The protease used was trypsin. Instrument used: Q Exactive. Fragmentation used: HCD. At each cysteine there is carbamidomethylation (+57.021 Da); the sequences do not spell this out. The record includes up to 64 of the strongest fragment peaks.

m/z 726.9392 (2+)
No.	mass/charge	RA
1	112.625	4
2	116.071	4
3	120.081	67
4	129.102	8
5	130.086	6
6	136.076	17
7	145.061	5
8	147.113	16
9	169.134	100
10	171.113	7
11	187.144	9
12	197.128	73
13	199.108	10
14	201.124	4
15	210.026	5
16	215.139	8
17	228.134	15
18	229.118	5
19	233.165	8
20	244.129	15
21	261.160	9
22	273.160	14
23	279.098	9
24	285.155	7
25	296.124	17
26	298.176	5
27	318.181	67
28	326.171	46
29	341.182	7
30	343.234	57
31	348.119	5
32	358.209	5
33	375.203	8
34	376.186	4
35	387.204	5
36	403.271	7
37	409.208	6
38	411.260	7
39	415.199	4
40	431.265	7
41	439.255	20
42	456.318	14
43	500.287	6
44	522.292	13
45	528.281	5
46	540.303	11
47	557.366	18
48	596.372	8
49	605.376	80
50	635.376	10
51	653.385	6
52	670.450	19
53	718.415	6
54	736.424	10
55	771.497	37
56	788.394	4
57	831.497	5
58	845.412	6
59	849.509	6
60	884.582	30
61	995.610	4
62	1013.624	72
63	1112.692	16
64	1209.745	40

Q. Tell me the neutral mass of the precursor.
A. 1451.864 Da, which is the difference m/z − 1.00728 multiplied by 2.

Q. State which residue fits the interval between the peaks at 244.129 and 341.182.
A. With a residue mass of 97.053, proline (P) matches the gap of 97.053.

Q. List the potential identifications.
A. SGVPVELTITLPVK (99%)

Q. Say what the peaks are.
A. 129.10 is y1-18; 130.09 is y1-17; 145.06 is b2; 147.11 is y1; 244.13 is b3; 326.17 is int. PVE; 341.18 is b4; 343.23 is y3; 411.26 is int. TLPV; 439.26 is int. PVEL; 456.32 is y4; 540.30 is int. PVELT; 557.37 is y5; 596.37 is y11-18^2; 605.38 is y11^2; 653.39 is int. PVELTI; 670.45 is y6; 771.50 is y7; 884.58 is y8; 995.61 is y9-18; 1013.62 is y9; 1112.69 is y10; 1209.75 is y11

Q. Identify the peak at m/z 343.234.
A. The ion observed at m/z 343.234 is y3. It represents the last 3 residues (PVK), charge 1+.

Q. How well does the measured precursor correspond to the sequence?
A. The expected m/z is 726.9372, making the error +2.7 ppm.

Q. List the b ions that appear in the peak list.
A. b2, b3 and b4.

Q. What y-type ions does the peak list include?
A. y1, y3, y4, y5, y6, y7, y8, y9, y10 and y11.